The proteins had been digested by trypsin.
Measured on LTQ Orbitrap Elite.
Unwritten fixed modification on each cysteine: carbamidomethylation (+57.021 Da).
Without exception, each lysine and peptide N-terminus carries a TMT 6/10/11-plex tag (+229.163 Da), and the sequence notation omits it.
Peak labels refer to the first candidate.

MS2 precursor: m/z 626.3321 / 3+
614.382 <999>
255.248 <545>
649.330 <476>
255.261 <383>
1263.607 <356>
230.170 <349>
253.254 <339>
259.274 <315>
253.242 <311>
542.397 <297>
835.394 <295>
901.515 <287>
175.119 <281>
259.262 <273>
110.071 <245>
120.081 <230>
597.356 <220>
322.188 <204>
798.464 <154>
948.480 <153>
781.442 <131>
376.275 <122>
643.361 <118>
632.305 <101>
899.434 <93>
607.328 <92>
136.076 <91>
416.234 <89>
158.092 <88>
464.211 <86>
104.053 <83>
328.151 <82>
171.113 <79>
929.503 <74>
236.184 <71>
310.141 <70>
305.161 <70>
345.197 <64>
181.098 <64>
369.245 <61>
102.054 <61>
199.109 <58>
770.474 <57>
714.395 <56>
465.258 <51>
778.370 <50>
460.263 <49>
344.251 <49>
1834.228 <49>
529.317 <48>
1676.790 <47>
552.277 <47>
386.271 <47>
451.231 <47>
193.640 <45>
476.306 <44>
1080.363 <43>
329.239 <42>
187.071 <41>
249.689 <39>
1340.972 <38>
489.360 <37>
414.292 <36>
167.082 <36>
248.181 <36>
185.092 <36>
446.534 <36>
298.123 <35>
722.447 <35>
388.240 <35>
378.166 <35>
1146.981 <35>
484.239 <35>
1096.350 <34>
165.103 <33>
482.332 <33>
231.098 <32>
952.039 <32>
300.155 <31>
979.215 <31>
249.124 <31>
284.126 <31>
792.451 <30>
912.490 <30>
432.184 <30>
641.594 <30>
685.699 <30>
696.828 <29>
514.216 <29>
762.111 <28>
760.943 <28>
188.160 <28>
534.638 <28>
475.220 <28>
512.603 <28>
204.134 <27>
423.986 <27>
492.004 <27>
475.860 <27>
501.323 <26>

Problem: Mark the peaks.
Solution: y1+ 175.119; y2+ 322.188; y3+ 451.231; y4+ 552.277; y5+ 649.330; y6+ 778.370; y7+ 835.394; y8+ 948.480; y11+ 1263.607; y11++ 632.305; b1+ 386.271; b1++ 193.640; b3+ 614.382; b5+ 798.464; b6+ 929.503; b6++ 465.258; y1-NH3+ 158.092; y2-NH3+ 305.161; b2-NH3+ 482.332; b3-NH3+ 597.356; b5-NH3+ 781.442; b6-NH3+ 912.490; a5+ 770.474; a6+ 901.515; internal-GEP 284.126; internal-IGE 300.155; internal-EPT-H2O 310.141; internal-EPT 328.151; internal-TEF 378.166; internal-PTEF 475.220; imm(E) 102.054; imm(M) 104.053; imm(F) 120.081; cleaved tag 230.170

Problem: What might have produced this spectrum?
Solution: RLDPSMIGEPTEFR, high